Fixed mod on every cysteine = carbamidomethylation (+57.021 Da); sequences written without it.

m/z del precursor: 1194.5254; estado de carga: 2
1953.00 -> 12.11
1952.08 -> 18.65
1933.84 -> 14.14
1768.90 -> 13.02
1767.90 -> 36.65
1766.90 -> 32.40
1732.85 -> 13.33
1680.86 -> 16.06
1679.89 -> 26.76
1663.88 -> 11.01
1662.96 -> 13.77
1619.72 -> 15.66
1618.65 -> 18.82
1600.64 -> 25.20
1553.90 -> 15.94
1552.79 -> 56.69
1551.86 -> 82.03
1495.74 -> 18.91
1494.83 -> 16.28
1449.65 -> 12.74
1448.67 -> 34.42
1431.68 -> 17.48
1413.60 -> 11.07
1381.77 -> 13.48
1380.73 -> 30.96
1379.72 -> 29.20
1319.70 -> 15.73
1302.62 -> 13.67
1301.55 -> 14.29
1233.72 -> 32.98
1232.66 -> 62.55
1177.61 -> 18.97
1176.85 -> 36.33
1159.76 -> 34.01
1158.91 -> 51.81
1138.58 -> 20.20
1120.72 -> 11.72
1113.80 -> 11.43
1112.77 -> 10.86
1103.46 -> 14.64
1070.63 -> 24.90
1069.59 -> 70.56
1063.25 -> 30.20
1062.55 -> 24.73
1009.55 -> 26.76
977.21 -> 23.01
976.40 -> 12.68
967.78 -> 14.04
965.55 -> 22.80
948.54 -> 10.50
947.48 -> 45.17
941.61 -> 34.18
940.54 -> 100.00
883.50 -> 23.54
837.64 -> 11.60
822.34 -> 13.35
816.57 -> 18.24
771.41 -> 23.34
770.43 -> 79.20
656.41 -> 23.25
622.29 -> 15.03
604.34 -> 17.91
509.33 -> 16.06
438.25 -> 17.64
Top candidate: YTGDGGASQGDFYEGINFAGAYK, probability 99%
Molecular formula: C107H146N26O37; Monoisotopic mass: 2387.0342 Da; Share of listed intensity explained: 72%; Backbone bonds with an ion: 15 of 22; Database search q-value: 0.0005; Organism: Bacillus subtilis; Precursor neutral mass: 2387.036 Da; Order not fixed by the main ion series: Y1-T2, G3-D4, G5-A7, G20-K23
Fragment annotation: 438.25 (y4) | 509.33 (y5) | 604.34 (b7-H2O) | 622.29 (b7) | 656.41 (y6) | 770.43 (y7) | 771.41 (y7 isotope) | 883.50 (y8) | 940.54 (y9) | 941.61 (y9 isotope) | 1009.55 (b11) | 1062.55 (y21++) | 1069.59 (y10) | 1070.63 (y10 isotope) | 1138.58 (b12-H2O) | 1232.66 (y11) | 1233.72 (y11 isotope) | 1301.55 (b13-H2O) | 1302.62 (b13-H2O isotope) | 1319.70 (b13) | 1379.72 (y12) | 1380.73 (y12 isotope) | 1431.68 (b14-NH3) | 1448.67 (b14) | 1449.65 (b14 isotope) | 1494.83 (y13) | 1495.74 (y13 isotope) | 1551.86 (y14) | 1552.79 (y14 isotope) | 1600.64 (b16-H2O) | 1618.65 (b16) | 1619.72 (b16 isotope) | 1679.89 (y15) | 1680.86 (y15 isotope) | 1732.85 (b17) | 1766.90 (y16) | 1767.90 (y16 isotope) | 1933.84 (b19-NH3) | 1952.08 (y19) | 1953.00 (y19 isotope)

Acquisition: Sample from Bacillus subtilis subsp. subtilis str. 168. Sample conditions: strain: 168 trp+; material: cells (intracellular proteins); extract: Lys-C digest; method: LTQ Orbitrap Elite, CID. Fragmentation: CID. Low-resolution MS/MS; allow 0.5 m/z on fragment masses.